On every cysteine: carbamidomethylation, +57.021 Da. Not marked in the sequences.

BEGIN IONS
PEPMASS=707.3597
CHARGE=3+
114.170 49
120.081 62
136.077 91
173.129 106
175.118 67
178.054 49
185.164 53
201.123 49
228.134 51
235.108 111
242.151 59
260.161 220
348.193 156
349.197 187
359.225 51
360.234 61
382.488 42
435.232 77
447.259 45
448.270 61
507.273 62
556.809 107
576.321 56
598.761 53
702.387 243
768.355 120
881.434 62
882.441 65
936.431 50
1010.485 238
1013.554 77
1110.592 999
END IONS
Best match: LDHDSTVLEPPVDPGLPYR
Certainty: 90%
Share of listed intensity explained: 57%
Taxon: Homo sapiens
Precursor neutral mass: 2119.057 Da
Specificity: one end was not made by the enzyme
Order not shown by the fragments: L1-V7, P11-D13, P14-L16, P17-Y18
What each peak is: 1110.592 (y10), 702.387 (y6), 1010.485 (b9), 768.355 (b7), 136.077 (Imm-Y), 435.232 (y3), 1013.554 (y9), 175.118 (y1), 882.441 (b8 M+1), 881.434 (b8), 507.273 (y9++), 201.123 (a2)

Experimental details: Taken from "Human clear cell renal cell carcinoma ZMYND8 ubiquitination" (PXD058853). The biological material was derived from Homo sapiens. Recorded for this sample: strain: HEK293T; material: cell lysate immunoprecipitate; genotype: overexpression of tagged ZMYND8, ubiquitin and SPOP. Protein cleavage by trypsin. What were the spectra measured on? LTQ Orbitrap Elite. Where isotope peaks gave a fragment's charge, it was converted to its singly charged m/z.